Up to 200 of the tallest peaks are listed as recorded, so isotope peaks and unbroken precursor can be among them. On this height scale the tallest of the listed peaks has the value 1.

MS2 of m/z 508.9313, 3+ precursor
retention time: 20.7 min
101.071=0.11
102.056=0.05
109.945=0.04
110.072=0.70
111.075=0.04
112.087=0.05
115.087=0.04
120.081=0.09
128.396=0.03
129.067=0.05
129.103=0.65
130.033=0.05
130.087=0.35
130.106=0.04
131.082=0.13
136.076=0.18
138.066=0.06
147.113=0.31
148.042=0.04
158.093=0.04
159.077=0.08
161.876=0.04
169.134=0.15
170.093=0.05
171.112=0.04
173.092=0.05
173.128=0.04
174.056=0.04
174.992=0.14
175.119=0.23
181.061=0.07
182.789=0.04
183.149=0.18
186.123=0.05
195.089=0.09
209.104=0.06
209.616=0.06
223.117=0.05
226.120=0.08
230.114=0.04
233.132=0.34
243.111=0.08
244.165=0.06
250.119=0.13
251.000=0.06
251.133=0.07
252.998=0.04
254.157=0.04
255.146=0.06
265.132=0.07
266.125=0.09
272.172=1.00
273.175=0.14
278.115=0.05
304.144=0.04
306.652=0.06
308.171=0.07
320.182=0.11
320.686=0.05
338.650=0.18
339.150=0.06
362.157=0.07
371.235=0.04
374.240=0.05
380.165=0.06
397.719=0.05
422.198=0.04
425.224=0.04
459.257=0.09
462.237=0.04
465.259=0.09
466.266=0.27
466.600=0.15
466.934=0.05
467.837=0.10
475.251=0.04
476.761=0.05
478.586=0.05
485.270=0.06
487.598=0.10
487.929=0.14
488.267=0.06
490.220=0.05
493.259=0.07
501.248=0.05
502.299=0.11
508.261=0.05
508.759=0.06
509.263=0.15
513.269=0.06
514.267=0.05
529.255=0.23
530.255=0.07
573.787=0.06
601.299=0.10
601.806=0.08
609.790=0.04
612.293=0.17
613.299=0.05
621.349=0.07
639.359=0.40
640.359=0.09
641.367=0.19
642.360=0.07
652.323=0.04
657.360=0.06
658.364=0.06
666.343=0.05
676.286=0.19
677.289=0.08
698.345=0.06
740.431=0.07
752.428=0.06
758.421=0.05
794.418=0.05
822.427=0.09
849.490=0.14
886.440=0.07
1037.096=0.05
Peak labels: 101.071 is imm(Q); 110.072 is imm(H); 111.075 is imm(H) isotope; 112.087 is imm(R-NH3); 129.103 is y1-H2O+; 130.087 is y1-NH3+; 130.106 is y1-H2O+ isotope; 147.113 is y1+; 265.132 is b4++; 304.144 is b2+; 320.182 is y5++; 320.686 is y5++ isotope; 338.650 is b5++; 339.150 is b5++ isotope; 374.240 is y3+; 380.165 is int. HQN; 465.259 is b4-CH4SO+; 485.270 is y4-NH3+; 487.598 is precursor-CH4SO+++; 487.929 is precursor-CH4SO+++ isotope; 488.267 is precursor-CH4SO+++ 2nd isotope; 502.299 is y4+; 529.255 is b4+; 530.255 is b4+ isotope; 612.293 is b5-CH4SO+; 613.299 is b5-CH4SO+ isotope; 639.359 is y5+; 640.359 is y5+ isotope; 676.286 is b5+; 677.289 is b5+ isotope; 822.427 is b7-CH4SO+; 849.490 is y7+
Sequence: M(+15.99)RPQM(+15.99)PIHQNLK, 99%
Molecular formula: C64H109N21O18S2
Mass error: +1.3 ppm
Share of listed intensity explained: 40%
Backbone bonds with an ion: 7 of 11
Protein match: Phosphatidylinositol-3-phosphate phosphatase MTMR1 (MTMR1, Q13613)
Residues: 608-619
Observed mass: 1523.772 Da

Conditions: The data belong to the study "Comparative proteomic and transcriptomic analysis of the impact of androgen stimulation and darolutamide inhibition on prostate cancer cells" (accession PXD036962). The sample is from Homo sapiens. Digestion enzyme: trypsin. The measurements used Q Exactive Plus as the mass spectrometer and HCD for fragmentation.